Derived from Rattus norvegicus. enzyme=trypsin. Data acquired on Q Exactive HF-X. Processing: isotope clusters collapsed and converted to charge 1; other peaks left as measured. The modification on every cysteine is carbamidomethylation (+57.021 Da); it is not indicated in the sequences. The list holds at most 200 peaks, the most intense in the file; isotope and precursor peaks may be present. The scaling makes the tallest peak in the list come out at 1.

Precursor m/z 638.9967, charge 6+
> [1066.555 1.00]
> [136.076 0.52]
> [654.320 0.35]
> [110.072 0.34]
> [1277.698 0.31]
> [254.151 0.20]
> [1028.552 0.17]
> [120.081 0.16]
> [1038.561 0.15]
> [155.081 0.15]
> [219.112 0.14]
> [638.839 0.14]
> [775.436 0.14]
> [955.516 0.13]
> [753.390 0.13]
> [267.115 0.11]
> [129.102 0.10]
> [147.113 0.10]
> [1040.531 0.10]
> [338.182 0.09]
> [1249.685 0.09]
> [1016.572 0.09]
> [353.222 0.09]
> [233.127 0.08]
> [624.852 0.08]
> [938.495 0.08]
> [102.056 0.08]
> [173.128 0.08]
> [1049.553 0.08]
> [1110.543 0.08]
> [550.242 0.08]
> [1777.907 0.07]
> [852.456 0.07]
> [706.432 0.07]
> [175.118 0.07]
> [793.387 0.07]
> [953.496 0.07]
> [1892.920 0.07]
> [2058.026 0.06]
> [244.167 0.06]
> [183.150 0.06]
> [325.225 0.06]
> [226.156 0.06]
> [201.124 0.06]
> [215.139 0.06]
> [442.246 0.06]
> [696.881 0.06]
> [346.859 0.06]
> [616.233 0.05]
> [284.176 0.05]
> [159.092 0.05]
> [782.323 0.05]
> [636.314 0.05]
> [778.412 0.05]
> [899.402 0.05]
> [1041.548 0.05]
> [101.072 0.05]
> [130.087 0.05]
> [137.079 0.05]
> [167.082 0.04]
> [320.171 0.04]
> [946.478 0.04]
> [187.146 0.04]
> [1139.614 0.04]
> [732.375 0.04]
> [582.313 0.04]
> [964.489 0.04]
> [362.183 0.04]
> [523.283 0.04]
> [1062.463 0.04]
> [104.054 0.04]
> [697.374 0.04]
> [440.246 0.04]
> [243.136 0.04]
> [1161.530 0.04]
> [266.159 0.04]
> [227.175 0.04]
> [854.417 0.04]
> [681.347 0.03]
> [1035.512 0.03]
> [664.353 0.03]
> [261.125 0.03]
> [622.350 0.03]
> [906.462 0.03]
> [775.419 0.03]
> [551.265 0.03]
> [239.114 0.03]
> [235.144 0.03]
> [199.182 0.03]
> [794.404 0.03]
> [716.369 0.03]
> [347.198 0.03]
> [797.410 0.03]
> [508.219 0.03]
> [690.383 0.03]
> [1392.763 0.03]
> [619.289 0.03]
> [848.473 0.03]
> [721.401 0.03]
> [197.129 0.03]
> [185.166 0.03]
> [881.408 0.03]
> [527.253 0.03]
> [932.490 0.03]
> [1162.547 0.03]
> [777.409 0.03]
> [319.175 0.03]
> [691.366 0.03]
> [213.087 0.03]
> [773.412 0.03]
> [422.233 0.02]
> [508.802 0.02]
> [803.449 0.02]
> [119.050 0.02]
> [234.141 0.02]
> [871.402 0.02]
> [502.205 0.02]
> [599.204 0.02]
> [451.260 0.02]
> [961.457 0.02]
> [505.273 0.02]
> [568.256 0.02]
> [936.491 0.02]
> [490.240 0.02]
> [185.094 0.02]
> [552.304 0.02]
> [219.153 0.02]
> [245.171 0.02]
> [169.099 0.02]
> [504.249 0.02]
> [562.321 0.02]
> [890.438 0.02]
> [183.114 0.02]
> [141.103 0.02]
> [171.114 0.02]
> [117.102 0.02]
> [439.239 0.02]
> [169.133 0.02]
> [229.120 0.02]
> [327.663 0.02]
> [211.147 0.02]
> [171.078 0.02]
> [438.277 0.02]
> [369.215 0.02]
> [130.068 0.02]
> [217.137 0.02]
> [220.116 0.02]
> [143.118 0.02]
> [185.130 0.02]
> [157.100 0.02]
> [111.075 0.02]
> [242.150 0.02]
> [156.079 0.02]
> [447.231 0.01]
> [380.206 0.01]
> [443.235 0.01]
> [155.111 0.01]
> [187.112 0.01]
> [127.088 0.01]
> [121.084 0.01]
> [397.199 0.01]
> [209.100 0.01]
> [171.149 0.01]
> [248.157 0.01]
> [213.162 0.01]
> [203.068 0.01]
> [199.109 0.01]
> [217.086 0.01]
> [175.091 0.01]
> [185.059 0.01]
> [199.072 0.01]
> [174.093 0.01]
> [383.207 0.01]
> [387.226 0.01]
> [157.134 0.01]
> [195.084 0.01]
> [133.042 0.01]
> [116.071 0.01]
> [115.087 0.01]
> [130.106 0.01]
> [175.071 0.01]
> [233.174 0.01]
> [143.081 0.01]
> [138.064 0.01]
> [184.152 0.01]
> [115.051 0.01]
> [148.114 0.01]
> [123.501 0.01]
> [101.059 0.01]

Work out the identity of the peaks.
imm. Q (101.072), imm. E (102.056), imm. M (104.054), imm. H (110.072), imm. H iso1 (111.075), b2-NH3(2+) (127.088), y1-H2O (129.102), y1-NH3 (130.087), y1-H2O iso1 (130.106), imm. Y (136.076), imm. Y iso1 (137.079), y1 (147.113), int. PG (155.081), int. PS-H2O (167.082), int. VP-CO (169.133), int. TV-CO (173.128), int. DS-CO (175.071), b4(3+) (175.118), int. TV-H2O (183.114), int. PL-CO (183.150), int. PL-CO iso1 (184.152), int. PS (185.094), int. VP (197.129), int. TV (201.124), int. DS (203.068), int. PL (211.147), int. PD (213.087), int. VPG (254.151), y2 (284.176), y6(2+) (327.663), y3-NH3 (338.182), int. VVST (387.226), y4 (442.246), int. PDSAH (508.219), y16(3+) (552.304), b9(2+) (582.313), y6-H2O (636.314), y6 (654.320), y14(2+) (696.881), y7 (753.390), b6 (775.436), y8 (852.456), y9-NH3 (936.491), b7 (938.495), b16(2+) (946.478), y9 (953.496), y28(3+) (964.489), a8 (1038.561), y10 (1040.531), b8 (1066.555), y11 (1139.614), y13-H2O (1277.698), y14 (1392.763), b15 (1777.907), b18-H2O (2058.026)

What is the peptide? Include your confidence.
IRRPHDYQPLPGMSENPSVYVPGVVSTVVPDSAHK [0.98]

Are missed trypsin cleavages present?
missed=1; after R2.

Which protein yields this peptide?
Splicing factor U2AF subunit (U2af2, F2Z3T9), residues 226 to 260.